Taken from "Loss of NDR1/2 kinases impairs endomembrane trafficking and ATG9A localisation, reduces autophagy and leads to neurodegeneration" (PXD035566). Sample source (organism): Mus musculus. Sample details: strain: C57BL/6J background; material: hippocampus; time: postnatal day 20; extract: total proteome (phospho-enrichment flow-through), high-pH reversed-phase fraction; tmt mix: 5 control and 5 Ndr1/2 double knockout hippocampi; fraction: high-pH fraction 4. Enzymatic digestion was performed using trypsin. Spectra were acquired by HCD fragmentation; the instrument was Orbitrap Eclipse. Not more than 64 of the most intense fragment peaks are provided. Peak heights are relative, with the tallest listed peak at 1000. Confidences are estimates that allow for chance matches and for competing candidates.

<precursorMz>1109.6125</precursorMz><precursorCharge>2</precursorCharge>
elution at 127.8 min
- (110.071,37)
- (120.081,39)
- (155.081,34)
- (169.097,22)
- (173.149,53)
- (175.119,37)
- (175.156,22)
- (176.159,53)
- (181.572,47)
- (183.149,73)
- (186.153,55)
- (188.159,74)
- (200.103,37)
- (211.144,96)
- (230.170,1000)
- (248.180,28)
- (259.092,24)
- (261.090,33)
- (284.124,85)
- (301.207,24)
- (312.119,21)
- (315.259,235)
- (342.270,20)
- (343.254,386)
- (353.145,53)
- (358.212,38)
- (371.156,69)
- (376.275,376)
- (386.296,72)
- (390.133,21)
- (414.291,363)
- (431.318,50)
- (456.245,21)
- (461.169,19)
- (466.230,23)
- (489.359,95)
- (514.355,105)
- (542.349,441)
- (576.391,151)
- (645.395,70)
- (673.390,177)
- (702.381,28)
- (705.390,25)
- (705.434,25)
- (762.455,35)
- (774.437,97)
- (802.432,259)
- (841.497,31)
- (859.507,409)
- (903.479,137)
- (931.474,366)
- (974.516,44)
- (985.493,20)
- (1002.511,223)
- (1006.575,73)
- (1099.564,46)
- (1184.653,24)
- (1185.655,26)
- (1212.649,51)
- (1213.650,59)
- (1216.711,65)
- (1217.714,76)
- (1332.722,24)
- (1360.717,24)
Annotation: 376.275 y1 +K[+229.1629] | 489.359 y2 +I | 576.391 y3 +S | 705.434 y4 +E | 762.455 y5 +G | 859.507 y6 +P | 1006.575 y7 +F | 1216.711 y9 +PL | 343.254 b1 +[+229.1629]-L | 414.291 b2 +A | 542.349 b3 +Q | 673.390 b4 +M | 802.432 b5 +E | 931.474 b6 +E | 1002.511 b7 +A | 1099.564 b8 +P | 1212.649 b9 +L | 841.497 y6-H2O | 985.493 b7-NH3 | 315.259 a1 | 386.296 a2 | 514.355 a3 | 645.395 a4 | 774.437 a5 | 903.479 a6 | 974.516 a7 | 1184.653 a9 | 155.081 int. PG | 169.097 int. AP | 183.149 int. PL-CO | 200.103 int. AQ | 211.144 int. PL | 259.092 int. EE | 261.090 int. ME | 284.124 int. PGE | 358.212 int. PLF | 371.156 int. PGES | 390.133 int. MEE | 461.169 int. MEEA | 120.081 imm F | 230.170 whole tag | 1185.655 a9 M+1 | 1213.650 b9 M+1 | 1217.714 y9 M+1
Matches:
1. [+229.1629]-LAQMEEAPLFPGESIK[+229.1629] [99%]
PTMs: a TMT 6/10/11-plex tag on the N-terminus and a TMT 6/10/11-plex tag on K16 | Molecular formula: C95[13C]8H166N20[15N]2O29S | Monoisotopic mass: 2217.2121 Da | Intensity explained: 89% | Bond coverage: 15 of 15 | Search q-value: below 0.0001 | Source protein: Phosphatidylinositol-3-phosphate phosphatase MTMR1 (Mtmr1, Q9Z2C4) | Location: 96-111 | Stretches of unproven order: none